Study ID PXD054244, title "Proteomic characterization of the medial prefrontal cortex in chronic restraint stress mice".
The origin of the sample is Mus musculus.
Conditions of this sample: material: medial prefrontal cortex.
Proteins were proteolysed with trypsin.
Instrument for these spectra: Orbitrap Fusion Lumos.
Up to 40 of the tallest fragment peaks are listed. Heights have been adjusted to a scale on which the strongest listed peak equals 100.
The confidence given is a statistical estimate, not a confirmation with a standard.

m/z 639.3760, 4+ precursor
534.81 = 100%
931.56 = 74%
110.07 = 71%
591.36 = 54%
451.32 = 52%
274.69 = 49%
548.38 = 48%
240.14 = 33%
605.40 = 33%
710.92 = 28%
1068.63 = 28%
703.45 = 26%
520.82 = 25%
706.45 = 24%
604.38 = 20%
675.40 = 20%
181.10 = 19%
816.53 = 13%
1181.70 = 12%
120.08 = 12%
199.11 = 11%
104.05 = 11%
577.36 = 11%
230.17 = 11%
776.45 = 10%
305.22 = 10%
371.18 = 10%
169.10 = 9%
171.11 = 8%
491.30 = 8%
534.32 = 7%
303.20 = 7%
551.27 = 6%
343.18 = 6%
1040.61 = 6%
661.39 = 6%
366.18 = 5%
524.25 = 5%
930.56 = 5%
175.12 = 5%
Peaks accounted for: y1 at 451.32, y2 at 548.38, y2++ at 274.69, y3 at 605.40, y3++ at 303.20, y4 at 706.45, b1 at 491.30, b2 at 604.38, b3 at 703.45, b4 at 816.53, b5 at 931.56, b6 at 1068.63, b6++ at 534.81, b7 at 1181.70, b7++ at 591.36, b9++ at 675.40, b10++ at 710.92, b11++ at 776.45, int. PA at 169.10, int. PT-CO at 171.11, int. PT-H2O at 181.10, int. PT at 199.11, int. PAA at 240.14, int. IDH at 366.18, int. PAAM at 371.18, M immonium at 104.05, H immonium at 110.07, cleaved tag at 305.22
Best match: (tmtpro)-WLVIDHIPAAMPTVTGPK(tmtpro)
Reliability: near certain, 99%
PTMs: a TMTpro tag on the N-terminus and a TMTpro tag on K18 | Formula: C107[13C]14H194N24[15N]4O29S | Monoisotopic mass: 2553.4638 Da | Cleavages seen: 14 of 17 | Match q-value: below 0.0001 | From protein: Coiled-coil and C2 domain-containing protein 1A (Cc2d1a, Q8K1A6) | Residues: 799-816 | Protein's organism: Mus musculus | Precursor neutral mass: 2553.475 Da | Residues whose order the peaks leave open: P8-A9, P12-V14